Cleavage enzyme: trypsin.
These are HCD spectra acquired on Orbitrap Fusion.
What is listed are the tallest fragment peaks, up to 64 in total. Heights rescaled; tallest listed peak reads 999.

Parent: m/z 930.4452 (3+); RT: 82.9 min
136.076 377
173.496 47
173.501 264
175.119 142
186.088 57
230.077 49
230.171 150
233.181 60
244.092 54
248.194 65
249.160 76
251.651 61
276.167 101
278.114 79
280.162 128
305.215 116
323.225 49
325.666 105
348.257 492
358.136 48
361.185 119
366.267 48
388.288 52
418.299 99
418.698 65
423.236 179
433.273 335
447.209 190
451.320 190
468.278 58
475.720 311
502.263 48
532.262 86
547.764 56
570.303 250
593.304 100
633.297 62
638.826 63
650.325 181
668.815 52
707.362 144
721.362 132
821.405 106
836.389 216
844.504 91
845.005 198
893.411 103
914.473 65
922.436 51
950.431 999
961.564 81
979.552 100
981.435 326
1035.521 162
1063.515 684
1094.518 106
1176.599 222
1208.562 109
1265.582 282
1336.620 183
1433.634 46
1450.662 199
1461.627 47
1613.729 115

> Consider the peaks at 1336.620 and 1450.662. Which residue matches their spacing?
The gap comes to 114.042. The residue that fits is asparagine (N), residue mass 114.043.

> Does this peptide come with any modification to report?
Yes. Mods: a TMTpro tag on the N-terminus, carbamidomethylation on C2 and carbamidomethylation on C16.

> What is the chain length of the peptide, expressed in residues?
Number of residues: 22.

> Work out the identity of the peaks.
175.119  y1 +R
276.167  y2 +T
423.236  y3 +F
570.303  y4 +F
707.362  y5 +H
821.405  y6 +N
981.435  y7 +C(cam)
1094.518  y8 +I
547.764  y8(2+)
1208.562  y9 +N
1265.582  y10 +G
633.297  y10(2+)
1336.620  y11 +A
668.815  y11(2+)
1450.662  y12 +N
1613.729  y13 +Y
433.273  b1 +(tmtpro)-Q
593.304  b2 +C(cam)
650.325  b3 +G
721.362  b4 +A
836.389  b5 +D
893.411  b6 +G
950.431  b7 +G
1063.515  b8 +L
1176.599  b9 +L
1433.634  y12-NH3
922.436  a7
1035.521  a8
186.088  NA internal
230.077  DGG internal
244.092  GAD internal
278.114  YN internal
136.076  Y immonium
305.215  intact tag

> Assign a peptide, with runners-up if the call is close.
1. (tmtpro)-QC(cam)GADGGLLYNAGNIC(cam)NHFFTR (99%)

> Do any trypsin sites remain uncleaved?
None present.

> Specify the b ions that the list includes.
b1, b2, b3, b4, b5, b6, b7, b8 and b9.

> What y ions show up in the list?
y1, y2, y3, y4, y5, y6, y7, y8, y9, y10, y11, y12 and y13.